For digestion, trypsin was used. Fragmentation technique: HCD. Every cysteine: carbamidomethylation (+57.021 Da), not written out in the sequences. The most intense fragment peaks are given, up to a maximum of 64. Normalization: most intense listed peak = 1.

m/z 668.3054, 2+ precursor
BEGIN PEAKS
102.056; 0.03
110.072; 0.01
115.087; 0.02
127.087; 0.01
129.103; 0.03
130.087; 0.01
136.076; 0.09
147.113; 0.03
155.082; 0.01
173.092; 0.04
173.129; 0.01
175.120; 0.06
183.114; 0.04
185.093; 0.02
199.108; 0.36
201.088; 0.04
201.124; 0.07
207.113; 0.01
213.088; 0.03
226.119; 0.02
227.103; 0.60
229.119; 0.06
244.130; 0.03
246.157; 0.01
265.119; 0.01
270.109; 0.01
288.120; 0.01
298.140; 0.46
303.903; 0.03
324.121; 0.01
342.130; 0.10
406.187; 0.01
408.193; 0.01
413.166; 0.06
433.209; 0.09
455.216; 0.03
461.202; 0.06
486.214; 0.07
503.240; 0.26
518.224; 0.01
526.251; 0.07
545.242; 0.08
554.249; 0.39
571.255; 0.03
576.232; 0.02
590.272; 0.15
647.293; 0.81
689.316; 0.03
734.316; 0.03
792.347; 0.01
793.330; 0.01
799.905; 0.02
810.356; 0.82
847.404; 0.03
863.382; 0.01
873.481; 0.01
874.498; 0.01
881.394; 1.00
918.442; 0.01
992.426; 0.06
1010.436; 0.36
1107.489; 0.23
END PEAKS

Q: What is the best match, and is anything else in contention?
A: LDPEAYGSPCAR
Confidence: high

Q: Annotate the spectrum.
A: 881.394 y8; 810.356 y7; 647.293 y6; 227.103 int. PE; 298.140 int. PEA; 554.249 y10 2+; 1010.436 y9; 199.108 int. PE-CO; 503.240 y4; 1107.489 y10; 590.272 y5; 342.130 int. DPE; 136.076 imm Y; 545.242 y10-H2O 2+; 486.214 y4-NH3; 526.251 b5; 201.124 a2; 175.120 y1; 413.166 int. DPEA; 461.202 int. PEAY; 229.119 b2; 992.426 y9-H2O; 173.092 int. EA-CO; 201.088 int. EA; 689.316 b6; 213.088 int. DP; 102.056 imm E; 455.216 b4; 185.093 int. SP; 246.157 y2; 863.382 y8-H2O; 792.347 y7-H2O; 324.121 int. DPE-H2O; 793.330 y7-NH3; 518.224 int. PEAYG; 406.187 y3

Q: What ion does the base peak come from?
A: The peak at m/z 881.394 belongs to y8, i.e. the last 8 residues (AYGSPCAR), charge 1+.

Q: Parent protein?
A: Kallikrein-10 (KLK10, O43240), residues 43 to 54.